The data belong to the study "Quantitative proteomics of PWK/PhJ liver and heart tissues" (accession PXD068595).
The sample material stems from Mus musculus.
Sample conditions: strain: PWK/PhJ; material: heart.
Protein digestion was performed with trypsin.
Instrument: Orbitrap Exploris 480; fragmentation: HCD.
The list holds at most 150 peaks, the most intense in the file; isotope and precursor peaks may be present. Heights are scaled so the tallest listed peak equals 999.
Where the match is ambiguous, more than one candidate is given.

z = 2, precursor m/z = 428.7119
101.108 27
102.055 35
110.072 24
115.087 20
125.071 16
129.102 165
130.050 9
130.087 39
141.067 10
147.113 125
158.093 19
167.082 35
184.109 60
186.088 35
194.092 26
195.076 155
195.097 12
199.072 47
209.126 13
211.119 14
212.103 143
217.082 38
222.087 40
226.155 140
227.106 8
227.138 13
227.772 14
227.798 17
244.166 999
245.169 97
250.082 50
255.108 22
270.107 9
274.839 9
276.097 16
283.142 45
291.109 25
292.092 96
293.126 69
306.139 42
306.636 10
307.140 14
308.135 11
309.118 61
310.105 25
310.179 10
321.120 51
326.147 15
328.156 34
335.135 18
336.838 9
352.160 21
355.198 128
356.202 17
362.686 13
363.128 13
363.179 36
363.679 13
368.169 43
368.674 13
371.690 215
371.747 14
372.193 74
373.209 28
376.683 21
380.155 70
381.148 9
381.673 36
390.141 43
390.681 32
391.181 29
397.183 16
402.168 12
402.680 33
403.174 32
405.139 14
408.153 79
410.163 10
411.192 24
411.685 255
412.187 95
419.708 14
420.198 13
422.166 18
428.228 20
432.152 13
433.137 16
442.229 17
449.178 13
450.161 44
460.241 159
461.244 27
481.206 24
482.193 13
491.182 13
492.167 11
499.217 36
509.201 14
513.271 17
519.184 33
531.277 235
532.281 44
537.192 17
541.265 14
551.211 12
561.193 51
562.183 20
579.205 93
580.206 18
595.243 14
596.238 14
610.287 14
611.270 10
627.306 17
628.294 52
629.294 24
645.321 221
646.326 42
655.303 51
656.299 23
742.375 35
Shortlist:
* NPNASEPK (confidence 99%)
Modified residues: none | Molecular formula: C35H57N11O14 | Precursor error: +0.7 ppm | Protein: Sodium/potassium-transporting ATPase subunit alpha-1 (Atp1a1, Q8VDN2) | Taxon: Mus musculus | Neutral mass: 855.409 Da | Order not shown by the fragments: none
Peak identities: {"101.108": "imm. K", "102.055": "imm. E", "129.102": "y1-H2O", "130.087": "y1-NH3", "147.113": "y1", "158.093": "NA-CO internal", "184.109": "a2", "186.088": "NA internal", "194.092": "b2-H2O", "195.076": "b2-NH3", "199.072": "SE-H2O internal", "212.103": "b2", "217.082": "SE internal", "226.155": "y2-H2O", "227.138": "y2-NH3", "244.166": "y2", "245.169": "y2 iso1", "283.142": "PNA internal", "308.135": "b3-H2O", "309.118": "b3-NH3", "326.147": "b3", "355.198": "y3-H2O", "356.202": "y3-H2O iso1", "362.686": "y7-H2O 2+", "363.179": "y7-NH3 2+", "363.679": "y7-NH3 2+ iso1", "371.690": "y7 2+", "372.193": "y7 2+ iso1", "373.209": "y3", "380.155": "b4-NH3", "397.183": "b4", "419.708": "prec-H2O 2+", "420.198": "prec-NH3 2+", "442.229": "y4-H2O", "460.241": "y4", "461.244": "y4 iso1", "499.217": "PNASE internal", "513.271": "y5-H2O", "531.277": "y5", "532.281": "y5 iso1", "595.243": "b6-H2O", "627.306": "y6-H2O", "628.294": "y6-NH3", "629.294": "y6-NH3 iso1", "645.321": "y6", "646.326": "y6 iso1", "742.375": "y7"}